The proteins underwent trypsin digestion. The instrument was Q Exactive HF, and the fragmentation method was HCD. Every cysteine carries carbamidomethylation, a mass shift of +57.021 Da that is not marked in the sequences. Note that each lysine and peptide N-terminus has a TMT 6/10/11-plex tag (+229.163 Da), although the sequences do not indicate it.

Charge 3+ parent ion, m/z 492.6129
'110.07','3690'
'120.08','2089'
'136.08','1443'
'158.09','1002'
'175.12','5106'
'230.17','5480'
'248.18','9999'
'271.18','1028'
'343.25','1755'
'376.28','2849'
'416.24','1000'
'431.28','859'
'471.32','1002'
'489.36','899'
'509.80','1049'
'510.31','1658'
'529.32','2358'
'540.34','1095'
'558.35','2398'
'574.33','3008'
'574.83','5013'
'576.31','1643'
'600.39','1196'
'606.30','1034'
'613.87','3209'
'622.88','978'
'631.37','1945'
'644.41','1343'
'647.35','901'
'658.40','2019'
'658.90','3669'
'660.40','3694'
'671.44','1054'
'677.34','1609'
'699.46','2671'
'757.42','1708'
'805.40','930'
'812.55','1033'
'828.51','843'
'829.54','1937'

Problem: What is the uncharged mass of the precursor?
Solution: Neutral mass = 3 × (m/z − 1.00728) = 1474.817 Da.

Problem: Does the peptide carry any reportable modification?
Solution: The answer is no.

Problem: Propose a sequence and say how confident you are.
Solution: LQSLQALSCAR, 99%

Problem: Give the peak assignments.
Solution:
ion	m/z
cleaved tag	230.17
y1	175.12
b3	558.35
b1	343.25
y6	677.34
b3-18	540.34
y1-17	158.09
b2	471.32
y7	805.40

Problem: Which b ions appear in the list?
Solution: b1, b2 and b3.

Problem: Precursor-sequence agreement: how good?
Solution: With a calculated m/z of 492.6116, the error comes to +2.7 ppm.

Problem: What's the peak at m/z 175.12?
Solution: m/z 175.12 is assigned as y1, that is, the last residue (R), charge 1+.